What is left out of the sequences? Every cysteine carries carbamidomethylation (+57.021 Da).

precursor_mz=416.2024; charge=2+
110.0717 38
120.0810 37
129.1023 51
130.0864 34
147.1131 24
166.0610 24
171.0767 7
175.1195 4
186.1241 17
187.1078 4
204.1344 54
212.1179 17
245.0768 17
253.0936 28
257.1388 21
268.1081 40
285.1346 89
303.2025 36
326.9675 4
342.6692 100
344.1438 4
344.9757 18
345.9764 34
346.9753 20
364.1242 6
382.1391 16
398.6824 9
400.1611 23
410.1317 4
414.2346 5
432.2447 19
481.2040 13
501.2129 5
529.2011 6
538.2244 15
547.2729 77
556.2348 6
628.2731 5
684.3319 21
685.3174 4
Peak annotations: 147.1131 is y(1), 204.1344 is y(2), 303.2025 is y(3), 432.2447 is y(4), 547.2729 is y(5), 684.3319 is y(6), 342.6692 is y(6)^2+, 285.1346 is b(2), 400.1611 is b(3), 529.2011 is b(4), 628.2731 is b(5), 129.1023 is y(1)-18, 130.0864 is y(1)-17, 186.1241 is y(2)-18, 187.1078 is y(2)-17, 414.2346 is y(4)-18, 257.1388 is a(2), 501.2129 is a(4), 245.0768 is int. DE, 253.0936 is int. HD, 344.1438 is int. DEV, 364.1242 is int. HDE-18, 382.1391 is int. HDE, 481.2040 is int. HDEV, 110.0717 is immonium H, 120.0810 is immonium F
Sequence: FHDEVGK
ID confidence: fair, 70%
Alternatives: FHN(deam)EVGK (speculative, 20%)
The fragments do not clearly separate these candidates.
Neutral mass: 830.390 Da

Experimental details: The sample was obtained from Homo sapiens. The protease used was trypsin. The technique used to fragment the peptides was HCD.